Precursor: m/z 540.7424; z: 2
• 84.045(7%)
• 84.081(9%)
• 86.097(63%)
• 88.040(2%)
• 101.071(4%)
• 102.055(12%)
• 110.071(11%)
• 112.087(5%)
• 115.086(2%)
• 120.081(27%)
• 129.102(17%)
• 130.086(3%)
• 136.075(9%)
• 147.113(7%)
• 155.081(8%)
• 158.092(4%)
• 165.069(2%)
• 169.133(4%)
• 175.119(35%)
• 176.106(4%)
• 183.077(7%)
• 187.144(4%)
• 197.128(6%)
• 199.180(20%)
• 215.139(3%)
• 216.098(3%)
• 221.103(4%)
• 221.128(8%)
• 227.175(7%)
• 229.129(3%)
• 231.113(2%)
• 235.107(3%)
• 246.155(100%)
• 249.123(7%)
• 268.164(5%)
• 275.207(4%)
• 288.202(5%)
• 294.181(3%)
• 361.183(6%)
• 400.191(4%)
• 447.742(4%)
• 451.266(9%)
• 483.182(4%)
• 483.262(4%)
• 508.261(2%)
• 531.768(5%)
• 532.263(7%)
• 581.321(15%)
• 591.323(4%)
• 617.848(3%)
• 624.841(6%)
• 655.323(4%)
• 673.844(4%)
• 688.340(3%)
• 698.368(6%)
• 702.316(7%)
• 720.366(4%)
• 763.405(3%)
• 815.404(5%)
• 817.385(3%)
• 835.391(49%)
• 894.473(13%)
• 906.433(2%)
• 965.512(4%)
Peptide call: [Gln->pyro-Glu]-QAENGM[Oxidation]YIR
Posterior probability: 0.99
Modified residues: cyclisation to pyroglutamate on the N-terminus and oxidation on M6; Formula: C45H69N13O16S; Calculated monoisotopic mass: 1079.4706 Da; Backbone bonds with an ion: 6 of 8; Neutral mass: 1079.470 Da; Order taken from the database: Q1-A2, E3-N4
Explained peaks: 84.045 is a1 | 86.097 is L/I immonium | 101.071 is Q immonium | 102.055 is E immonium | 112.087 is R-17 immonium | 136.075 is Y immonium | 155.081 is a2 | 158.092 is y1-17 | 175.119 is y1 | 183.077 is b2 | 288.202 is y2 | 451.266 is y3 | 483.182 is b5 | 591.323 is y5-64 | 655.323 is y5

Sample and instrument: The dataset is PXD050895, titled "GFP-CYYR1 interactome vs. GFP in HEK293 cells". Origin (species): Homo sapiens. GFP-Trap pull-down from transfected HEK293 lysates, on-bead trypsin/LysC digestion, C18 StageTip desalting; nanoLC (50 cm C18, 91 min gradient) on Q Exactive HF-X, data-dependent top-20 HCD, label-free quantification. The sample: strain: HEK293; material: cell lysate; extract: GFP-Trap affinity pull-down. The protein sample was treated with trypsin for digestion. Spectra from Q Exactive HF-X, fragmentation method HCD.